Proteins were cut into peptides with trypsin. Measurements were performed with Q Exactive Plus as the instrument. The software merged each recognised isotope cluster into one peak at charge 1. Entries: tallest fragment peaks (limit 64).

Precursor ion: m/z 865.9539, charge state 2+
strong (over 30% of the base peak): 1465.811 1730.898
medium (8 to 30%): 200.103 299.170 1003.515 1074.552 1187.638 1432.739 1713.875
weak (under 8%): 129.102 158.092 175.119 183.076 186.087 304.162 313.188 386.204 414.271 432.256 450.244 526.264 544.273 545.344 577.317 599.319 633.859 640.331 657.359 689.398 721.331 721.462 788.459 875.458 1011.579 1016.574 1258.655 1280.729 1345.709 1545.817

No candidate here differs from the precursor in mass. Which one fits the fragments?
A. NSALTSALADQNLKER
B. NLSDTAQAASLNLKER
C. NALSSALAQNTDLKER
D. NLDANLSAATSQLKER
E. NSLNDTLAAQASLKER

Selected: C, NALSSALAQNTDLKER.

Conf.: 99%
What each peak is: y(1) (175.119) | y(2) (304.162) | y(3) (432.256) | y(4) (545.344) | y(7) (875.458) | y(8) (1003.515) | y(9) (1074.552) | y(10) (1187.638) | y(12) (1345.709) | y(13) (1432.739) | y(14) (1545.817) | b(2) (186.087) | b(3) (299.170) | b(4) (386.204) | b(6) (544.273) | b(7) (657.359) | b(6)-H2O (526.264) | b(7)-NH3 (640.331) | a(2) (158.092) | parent (1730.898) | internal LAQ (313.188)